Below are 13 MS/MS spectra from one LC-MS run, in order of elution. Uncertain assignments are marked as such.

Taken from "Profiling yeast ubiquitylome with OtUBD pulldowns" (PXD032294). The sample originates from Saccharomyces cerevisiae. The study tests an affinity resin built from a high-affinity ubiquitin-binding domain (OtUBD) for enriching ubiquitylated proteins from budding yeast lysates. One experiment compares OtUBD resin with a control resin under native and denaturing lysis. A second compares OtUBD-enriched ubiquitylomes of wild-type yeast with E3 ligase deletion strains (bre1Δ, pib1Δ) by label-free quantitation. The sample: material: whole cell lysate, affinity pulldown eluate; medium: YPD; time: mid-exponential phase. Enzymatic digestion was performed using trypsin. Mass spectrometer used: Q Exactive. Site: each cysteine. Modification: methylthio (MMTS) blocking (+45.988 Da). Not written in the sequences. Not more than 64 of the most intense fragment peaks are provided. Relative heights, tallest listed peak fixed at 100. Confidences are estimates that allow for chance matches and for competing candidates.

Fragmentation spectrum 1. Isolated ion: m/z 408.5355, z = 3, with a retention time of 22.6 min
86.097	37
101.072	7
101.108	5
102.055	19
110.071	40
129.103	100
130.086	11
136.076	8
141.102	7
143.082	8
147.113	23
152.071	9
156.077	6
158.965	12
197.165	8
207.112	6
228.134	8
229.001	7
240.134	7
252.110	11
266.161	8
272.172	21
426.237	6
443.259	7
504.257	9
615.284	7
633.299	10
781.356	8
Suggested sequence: no confident match

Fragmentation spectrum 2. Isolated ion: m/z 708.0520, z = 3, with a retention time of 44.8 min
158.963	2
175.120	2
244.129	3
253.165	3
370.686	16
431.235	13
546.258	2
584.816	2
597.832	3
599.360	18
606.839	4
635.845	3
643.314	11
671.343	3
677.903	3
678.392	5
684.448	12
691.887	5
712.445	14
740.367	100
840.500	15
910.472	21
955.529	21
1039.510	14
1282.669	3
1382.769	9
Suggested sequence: no peptide assigned

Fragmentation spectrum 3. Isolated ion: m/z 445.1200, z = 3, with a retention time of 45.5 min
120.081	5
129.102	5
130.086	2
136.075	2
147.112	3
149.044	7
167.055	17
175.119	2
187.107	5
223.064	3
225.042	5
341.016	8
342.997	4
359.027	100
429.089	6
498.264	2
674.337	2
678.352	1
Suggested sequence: unidentified

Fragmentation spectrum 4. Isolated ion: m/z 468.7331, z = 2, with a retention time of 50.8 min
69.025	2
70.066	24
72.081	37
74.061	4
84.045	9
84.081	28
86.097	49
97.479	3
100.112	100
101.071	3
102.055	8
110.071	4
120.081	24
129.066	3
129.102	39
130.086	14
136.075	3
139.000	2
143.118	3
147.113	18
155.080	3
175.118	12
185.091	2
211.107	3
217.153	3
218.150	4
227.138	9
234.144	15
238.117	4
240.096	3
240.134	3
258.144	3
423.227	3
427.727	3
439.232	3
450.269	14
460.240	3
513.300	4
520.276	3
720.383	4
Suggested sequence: none found

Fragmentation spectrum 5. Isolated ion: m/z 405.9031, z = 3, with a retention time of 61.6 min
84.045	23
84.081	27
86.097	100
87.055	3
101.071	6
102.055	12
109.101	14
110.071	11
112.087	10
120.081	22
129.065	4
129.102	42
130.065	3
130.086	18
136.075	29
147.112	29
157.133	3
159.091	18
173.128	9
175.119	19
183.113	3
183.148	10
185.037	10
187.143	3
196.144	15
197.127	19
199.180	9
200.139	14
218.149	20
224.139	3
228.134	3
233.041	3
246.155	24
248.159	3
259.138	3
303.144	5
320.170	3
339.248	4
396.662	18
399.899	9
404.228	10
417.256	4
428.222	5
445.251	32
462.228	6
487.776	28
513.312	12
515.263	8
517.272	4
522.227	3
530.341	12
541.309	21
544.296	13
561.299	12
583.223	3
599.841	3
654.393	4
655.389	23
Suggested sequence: unidentified

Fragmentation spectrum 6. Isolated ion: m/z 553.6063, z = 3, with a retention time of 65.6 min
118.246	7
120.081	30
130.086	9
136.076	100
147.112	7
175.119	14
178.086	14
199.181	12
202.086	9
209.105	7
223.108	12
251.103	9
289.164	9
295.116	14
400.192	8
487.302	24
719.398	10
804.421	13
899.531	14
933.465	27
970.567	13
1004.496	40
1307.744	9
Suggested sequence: YSSGFIAEDTTPSKR
Confidence: very likely
Labelled peaks:
120.081 → imm F
136.076 → imm Y
175.119 → y1
223.108 → a2
251.103 → b2
487.302 → y4
804.421 → y7
933.465 → y8
1004.496 → y9

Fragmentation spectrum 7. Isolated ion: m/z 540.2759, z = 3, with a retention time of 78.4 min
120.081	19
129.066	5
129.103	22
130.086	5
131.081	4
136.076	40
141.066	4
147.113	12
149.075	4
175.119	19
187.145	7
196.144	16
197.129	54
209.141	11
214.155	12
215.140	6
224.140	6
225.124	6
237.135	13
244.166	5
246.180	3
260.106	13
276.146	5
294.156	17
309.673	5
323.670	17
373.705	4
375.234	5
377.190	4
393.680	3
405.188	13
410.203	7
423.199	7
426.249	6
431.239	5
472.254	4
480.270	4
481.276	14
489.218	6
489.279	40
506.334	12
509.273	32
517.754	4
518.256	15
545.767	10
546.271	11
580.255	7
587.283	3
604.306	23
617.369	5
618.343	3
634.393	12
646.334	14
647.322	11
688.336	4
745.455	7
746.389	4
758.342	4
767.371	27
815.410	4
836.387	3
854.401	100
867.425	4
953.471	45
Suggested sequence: no peptide assigned

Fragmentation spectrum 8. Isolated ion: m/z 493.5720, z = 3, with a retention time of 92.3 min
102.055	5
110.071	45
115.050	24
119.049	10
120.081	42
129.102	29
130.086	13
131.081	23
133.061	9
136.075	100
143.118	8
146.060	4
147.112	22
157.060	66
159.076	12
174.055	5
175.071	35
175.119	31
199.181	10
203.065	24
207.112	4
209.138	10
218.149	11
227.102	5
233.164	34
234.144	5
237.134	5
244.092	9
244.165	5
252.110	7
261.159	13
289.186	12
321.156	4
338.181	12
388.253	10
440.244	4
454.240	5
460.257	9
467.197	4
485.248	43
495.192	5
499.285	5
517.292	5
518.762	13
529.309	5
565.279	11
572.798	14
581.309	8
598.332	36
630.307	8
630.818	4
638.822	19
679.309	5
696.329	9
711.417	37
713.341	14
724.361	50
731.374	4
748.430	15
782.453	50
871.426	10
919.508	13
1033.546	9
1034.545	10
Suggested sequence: no reliable match

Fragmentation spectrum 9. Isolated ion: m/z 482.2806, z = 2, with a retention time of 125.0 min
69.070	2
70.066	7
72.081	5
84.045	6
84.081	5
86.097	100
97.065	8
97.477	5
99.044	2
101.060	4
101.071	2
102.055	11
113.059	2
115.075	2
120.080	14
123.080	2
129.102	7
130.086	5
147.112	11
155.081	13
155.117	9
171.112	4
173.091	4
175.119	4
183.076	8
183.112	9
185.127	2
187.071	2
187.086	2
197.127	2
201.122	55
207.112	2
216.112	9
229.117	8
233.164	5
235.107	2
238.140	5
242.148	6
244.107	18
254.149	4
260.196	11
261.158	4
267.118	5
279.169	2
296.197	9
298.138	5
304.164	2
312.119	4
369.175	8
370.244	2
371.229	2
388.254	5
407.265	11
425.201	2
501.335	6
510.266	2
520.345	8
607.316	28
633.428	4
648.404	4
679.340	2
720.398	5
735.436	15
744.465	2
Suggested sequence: DLSFIQLK
Confidence: very likely
Labelled peaks:
84.045 → imm Q-NH3
84.081 → imm K-NH3
86.097 → imm L/I
101.071 → imm Q
120.080 → imm F
129.102 → y1-H2O
130.086 → y1-NH3
147.112 → y1
201.122 → a2
207.112 → int. SF-CO
229.117 → b2
233.164 → int. FI-CO
235.107 → int. SF
242.148 → int. IQ
260.196 → y2
261.158 → int. FI
298.138 → b3-H2O
370.244 → y3-H2O
371.229 → y3-NH3
388.254 → y3
501.335 → y4
648.404 → y5
735.436 → y6

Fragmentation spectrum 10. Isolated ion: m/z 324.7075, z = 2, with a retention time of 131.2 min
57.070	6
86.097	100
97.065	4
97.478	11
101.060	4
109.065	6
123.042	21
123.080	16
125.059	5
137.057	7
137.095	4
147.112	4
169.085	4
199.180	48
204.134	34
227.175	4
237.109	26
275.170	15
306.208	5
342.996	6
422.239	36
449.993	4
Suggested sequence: unknown

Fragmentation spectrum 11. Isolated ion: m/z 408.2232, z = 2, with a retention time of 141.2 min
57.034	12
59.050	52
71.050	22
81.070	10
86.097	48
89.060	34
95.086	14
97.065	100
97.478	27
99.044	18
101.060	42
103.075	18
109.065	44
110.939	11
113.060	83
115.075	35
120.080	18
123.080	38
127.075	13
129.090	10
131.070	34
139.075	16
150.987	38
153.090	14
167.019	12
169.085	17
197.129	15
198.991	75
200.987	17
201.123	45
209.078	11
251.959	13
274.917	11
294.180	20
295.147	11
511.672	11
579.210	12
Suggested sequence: not identified

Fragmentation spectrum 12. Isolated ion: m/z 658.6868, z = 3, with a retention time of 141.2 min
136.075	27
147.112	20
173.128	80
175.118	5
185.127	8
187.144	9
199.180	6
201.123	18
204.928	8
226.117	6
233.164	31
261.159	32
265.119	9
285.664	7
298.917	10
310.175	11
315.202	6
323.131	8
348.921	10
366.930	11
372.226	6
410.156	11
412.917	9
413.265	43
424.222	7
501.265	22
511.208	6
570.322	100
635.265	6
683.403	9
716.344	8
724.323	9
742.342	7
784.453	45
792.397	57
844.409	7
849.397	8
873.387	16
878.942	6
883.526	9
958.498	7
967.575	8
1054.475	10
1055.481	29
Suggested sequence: unknown

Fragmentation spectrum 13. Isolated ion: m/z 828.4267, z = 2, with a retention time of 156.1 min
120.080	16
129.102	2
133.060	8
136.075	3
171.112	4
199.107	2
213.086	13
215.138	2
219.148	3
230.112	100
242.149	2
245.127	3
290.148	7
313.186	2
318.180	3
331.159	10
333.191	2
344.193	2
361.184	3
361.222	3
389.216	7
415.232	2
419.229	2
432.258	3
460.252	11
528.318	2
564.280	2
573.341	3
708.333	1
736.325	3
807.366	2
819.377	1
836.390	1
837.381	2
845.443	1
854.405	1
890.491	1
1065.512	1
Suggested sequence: unknown